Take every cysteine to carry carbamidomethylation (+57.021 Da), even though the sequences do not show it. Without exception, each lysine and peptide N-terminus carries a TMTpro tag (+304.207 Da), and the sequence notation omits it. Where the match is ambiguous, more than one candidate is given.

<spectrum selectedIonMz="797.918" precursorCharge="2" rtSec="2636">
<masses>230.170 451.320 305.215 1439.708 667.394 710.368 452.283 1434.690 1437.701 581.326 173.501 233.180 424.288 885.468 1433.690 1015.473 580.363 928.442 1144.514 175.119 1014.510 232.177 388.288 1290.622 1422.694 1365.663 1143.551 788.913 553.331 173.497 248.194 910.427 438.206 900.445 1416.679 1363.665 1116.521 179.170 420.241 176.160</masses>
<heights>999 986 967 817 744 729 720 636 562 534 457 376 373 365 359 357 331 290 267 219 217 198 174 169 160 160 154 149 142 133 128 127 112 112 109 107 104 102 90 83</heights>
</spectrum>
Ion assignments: [(451.320, "y1+"), (580.363, "y2+"), (667.394, "y3+"), (885.468, "y5+"), (1014.510, "y6+"), (1143.551, "y7+"), (452.283, "b1+"), (581.326, "b2+"), (710.368, "b3+"), (928.442, "b5+"), (1015.473, "b6+"), (1144.514, "b7+"), (910.427, "b5-H2O+"), (424.288, "a1+"), (553.331, "a2+"), (900.445, "a5+"), (1116.521, "a7+"), (788.913, "precursor-H2O++"), (305.215, "intact tag")]
Putative IDs:
1) FEESMSEK - 99%
Intensity explained: 55%; Cleavages seen: 6 of 7; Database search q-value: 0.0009; Source protein: Golgi apparatus protein 1 (Glg1, Q62638); Protein positions: 335-342; Organism: Rattus norvegicus; Stretches of unproven order: S4-M5

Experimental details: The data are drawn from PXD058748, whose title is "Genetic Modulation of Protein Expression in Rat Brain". This one is from Rattus norvegicus. The sample: material: whole brain. The enzyme used for digestion was trypsin. Spectra were acquired by HCD fragmentation; the instrument was Orbitrap Fusion.